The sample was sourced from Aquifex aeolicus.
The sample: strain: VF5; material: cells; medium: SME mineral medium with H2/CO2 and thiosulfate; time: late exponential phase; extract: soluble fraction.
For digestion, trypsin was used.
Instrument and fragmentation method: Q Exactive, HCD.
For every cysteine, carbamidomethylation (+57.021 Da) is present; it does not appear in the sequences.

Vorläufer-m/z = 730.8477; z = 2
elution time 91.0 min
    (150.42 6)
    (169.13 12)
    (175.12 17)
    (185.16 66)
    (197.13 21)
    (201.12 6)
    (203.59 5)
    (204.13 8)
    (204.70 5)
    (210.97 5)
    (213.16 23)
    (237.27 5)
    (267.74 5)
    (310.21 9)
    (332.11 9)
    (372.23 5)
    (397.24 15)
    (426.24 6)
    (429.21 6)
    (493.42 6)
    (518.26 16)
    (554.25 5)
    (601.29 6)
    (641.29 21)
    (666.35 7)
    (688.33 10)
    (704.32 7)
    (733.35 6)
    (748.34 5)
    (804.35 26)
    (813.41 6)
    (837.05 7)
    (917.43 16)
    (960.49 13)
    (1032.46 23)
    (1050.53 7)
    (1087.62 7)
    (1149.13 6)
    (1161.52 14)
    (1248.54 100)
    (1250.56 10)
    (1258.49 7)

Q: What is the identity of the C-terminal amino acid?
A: That is arginine (R).

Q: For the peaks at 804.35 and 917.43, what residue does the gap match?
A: Gap 113.08: leucine or isoleucine (L/I), residue mass 113.08.

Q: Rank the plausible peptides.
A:
1) VISEDLYSTYDR: 0.99

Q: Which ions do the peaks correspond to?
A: 175.12 (y1); 185.16 (a2); 201.12 (internal IS); 213.16 (b2); 332.11 (internal SED); 554.25 (y4); 641.29 (y5); 804.35 (y6); 917.43 (y7); 1032.46 (y8); 1161.52 (y9); 1248.54 (y10)

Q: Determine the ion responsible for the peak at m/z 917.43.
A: That peak, m/z 917.43, is y7: the last 7 residues (LYSTYDR), charge 1+.

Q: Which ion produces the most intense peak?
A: At m/z 1248.54: y10, corresponding to the last 10 residues (SEDLYSTYDR), charge 1+.

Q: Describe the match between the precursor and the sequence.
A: The deviation from the calculated m/z of 730.8488 is -1.5 ppm.

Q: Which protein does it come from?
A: HIT domain-containing protein (aq_2159, O67912), residues 167 to 178.